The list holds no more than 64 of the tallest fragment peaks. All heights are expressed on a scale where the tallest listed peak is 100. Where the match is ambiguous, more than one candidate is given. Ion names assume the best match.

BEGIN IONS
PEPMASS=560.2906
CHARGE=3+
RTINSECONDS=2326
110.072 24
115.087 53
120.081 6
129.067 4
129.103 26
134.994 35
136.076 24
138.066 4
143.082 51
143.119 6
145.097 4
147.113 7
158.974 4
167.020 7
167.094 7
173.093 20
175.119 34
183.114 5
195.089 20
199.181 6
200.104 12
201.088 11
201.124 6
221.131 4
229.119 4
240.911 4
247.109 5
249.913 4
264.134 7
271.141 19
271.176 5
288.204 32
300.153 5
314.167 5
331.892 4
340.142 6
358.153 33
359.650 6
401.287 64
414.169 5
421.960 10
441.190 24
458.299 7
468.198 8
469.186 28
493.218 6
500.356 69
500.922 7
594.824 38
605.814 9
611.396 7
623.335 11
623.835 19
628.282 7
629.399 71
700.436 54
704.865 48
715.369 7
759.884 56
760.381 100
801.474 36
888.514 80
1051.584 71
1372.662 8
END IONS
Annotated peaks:
y1 +R: 175.119
y2 +L: 288.204
y3 +L: 401.287
y4 +V: 500.356
y5 +E: 629.399
y6 +A: 700.436
y8 +ST: 888.514
y9 +Y: 1051.584
y10^2+ +H: 594.824
y11^2+ +G: 623.335
y12^2+ +Y: 704.865
b2 +AA: 143.082
b3 +Q: 271.141
b6 +YGH: 628.282
y2-NH3: 271.176
y13-H2O^2+: 759.884
y13-NH3^2+: 760.381
a2: 115.087
int. TA-CO: 145.097
int. GH-CO: 167.094
int. TA: 173.093
int. GH: 195.089
int. AQ: 200.104
int. AE: 201.088
int. EV-CO: 201.124
int. EV: 229.119
int. AEV: 300.153
int. YGH: 358.153
imm H: 110.072
imm Y: 136.076
Leading candidate: AAQYGHYSTAEVLLR
Confidence: 99%
Modifications: none
Formula: C75H115N21O23
Precursor error: +1.5 ppm
Protein's organism: Homo sapiens
Order not shown by the fragments: S8-T9

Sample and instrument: This sample is of Homo sapiens origin. Fragmentation | HCD.